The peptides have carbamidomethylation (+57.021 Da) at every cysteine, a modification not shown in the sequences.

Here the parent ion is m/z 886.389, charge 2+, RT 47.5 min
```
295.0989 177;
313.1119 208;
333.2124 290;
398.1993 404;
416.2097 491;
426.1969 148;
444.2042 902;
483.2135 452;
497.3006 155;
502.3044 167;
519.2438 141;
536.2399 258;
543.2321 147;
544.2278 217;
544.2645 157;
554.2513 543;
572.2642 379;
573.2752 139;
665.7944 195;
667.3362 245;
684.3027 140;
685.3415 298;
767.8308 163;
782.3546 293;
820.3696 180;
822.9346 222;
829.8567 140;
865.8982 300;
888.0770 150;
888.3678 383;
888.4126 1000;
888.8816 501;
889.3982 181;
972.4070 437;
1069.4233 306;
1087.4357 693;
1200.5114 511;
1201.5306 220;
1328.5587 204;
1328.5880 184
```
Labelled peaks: 543.2321 [y4]; 972.4070 [y8]; 1087.4357 [y9 +D]; 544.2278 [y9 2+]; 1200.5114 [y10 +I]; 1328.5880 [y12 +GA]; 444.2042 [b5]; 572.2642 [b7 +GA]; 685.3415 [b8 +I]; 820.3696 [b16 2+]; 1069.4233 [y9-H2O]; 313.1119 [b4-H2O]; 426.1969 [b5-H2O]; 483.2135 [b6-H2O]; 554.2513 [b7-H2O]; 667.3362 [b8-H2O]; 782.3546 [b9-H2O]; 416.2097 [a5]
Candidate sequences: {"EGSGIGAIDSNLDWSHN": "90%"}
Modified residues: none
Cleavages seen: 6 of 16
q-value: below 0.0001
Termini: one end was not made by the enzyme

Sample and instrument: Conditions of this sample: organism: Macaca fascicularis; material: sperm. The proteins had been digested by trypsin. Measurements were performed with timsTOF Pro as the instrument.